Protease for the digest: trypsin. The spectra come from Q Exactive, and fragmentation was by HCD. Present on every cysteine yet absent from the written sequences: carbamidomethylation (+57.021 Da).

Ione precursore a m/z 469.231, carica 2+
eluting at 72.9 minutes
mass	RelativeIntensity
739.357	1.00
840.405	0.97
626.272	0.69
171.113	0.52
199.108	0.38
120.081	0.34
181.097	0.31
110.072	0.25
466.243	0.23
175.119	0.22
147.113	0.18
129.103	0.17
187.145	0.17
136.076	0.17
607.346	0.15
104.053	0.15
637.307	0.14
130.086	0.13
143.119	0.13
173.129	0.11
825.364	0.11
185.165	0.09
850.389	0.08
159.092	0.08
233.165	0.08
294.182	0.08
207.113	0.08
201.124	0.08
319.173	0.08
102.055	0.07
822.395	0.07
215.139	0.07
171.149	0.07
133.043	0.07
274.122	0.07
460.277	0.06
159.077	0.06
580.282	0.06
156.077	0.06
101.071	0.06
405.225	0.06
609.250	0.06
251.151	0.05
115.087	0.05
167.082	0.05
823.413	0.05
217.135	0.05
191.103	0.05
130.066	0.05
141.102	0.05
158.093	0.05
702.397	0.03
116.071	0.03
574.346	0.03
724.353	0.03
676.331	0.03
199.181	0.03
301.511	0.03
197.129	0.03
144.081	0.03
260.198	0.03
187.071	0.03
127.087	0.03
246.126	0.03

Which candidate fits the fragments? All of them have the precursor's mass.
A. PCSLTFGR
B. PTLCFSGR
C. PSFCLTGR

Answer: B
b and y ions matched to peaks: 2 for A, 7 for B and 2 for C.

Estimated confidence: 0.99
Annotation: 120.08 imm(F), 133.04 imm(C(cam)), 158.09 y1-17, 171.11 a2, 175.12 y1, 181.10 b2-18, 187.15 int(TL-28), 197.13 int(TL-18), 199.11 b2, 215.14 int(TL), 246.13 int(LC-28), 274.12 int(LC), 294.18 b3-18, 319.17 y3, 466.24 y4, 609.25 y5-17, 626.27 y5, 739.36 y6, 822.40 y7-18, 840.41 y7